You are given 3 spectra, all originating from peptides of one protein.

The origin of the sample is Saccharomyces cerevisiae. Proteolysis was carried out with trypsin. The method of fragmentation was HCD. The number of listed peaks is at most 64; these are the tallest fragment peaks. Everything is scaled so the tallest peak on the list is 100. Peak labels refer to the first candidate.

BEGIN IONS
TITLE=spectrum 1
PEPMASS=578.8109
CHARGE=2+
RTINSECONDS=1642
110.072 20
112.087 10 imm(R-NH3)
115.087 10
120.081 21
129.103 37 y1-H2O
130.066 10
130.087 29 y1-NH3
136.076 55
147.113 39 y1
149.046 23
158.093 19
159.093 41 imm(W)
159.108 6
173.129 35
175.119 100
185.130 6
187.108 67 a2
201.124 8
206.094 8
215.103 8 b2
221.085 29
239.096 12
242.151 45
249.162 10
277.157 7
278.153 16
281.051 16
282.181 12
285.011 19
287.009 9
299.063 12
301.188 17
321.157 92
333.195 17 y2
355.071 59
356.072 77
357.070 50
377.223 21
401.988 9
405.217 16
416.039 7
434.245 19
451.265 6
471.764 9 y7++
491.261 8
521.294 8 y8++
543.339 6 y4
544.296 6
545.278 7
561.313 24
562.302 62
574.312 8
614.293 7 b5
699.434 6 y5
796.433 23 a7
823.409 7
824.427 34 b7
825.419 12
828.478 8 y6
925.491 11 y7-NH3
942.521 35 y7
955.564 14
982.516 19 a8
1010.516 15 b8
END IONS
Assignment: DVNERPLWK
Match probability: 0.99
Also possible: none found

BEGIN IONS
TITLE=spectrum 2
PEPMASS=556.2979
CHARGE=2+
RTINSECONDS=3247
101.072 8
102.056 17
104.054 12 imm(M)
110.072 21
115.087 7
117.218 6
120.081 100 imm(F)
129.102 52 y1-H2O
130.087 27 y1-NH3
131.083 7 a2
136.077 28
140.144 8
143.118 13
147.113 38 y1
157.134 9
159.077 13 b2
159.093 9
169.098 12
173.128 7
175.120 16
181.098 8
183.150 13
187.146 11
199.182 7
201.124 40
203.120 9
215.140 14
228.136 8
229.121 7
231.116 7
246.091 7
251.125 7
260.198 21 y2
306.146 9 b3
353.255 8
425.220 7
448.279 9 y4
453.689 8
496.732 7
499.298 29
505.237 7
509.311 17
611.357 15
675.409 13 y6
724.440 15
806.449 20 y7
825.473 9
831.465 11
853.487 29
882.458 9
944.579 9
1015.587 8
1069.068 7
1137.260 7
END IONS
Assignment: TGFMNLSTLK
Match probability: 0.99
Also possible: none found

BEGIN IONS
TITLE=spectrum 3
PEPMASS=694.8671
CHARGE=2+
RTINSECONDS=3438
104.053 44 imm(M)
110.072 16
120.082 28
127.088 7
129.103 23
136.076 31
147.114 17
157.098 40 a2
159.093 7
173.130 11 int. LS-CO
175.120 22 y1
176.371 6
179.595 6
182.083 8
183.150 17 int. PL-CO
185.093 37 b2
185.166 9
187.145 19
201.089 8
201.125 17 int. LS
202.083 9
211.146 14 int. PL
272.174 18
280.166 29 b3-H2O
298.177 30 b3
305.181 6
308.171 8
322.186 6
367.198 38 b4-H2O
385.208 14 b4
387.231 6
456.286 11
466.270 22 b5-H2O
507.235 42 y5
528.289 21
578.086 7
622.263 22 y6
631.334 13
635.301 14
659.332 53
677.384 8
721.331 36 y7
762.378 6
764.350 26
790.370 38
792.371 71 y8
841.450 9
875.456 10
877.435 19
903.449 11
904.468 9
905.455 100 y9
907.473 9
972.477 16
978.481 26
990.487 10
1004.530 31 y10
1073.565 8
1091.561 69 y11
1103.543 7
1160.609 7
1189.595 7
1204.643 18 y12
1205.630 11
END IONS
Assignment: SPLSVLAVDGGMSR
Match probability: 0.99
Also possible: none found

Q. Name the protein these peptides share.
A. Glycerol kinase (GUT1, P32190).

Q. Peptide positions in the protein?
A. TGFMNLSTLK (312-321), SPLSVLAVDGGMSR (574-587), DVNERPLWK (628-636).

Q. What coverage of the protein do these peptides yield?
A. The protein has 709 residues and they cover 33 of them (5%).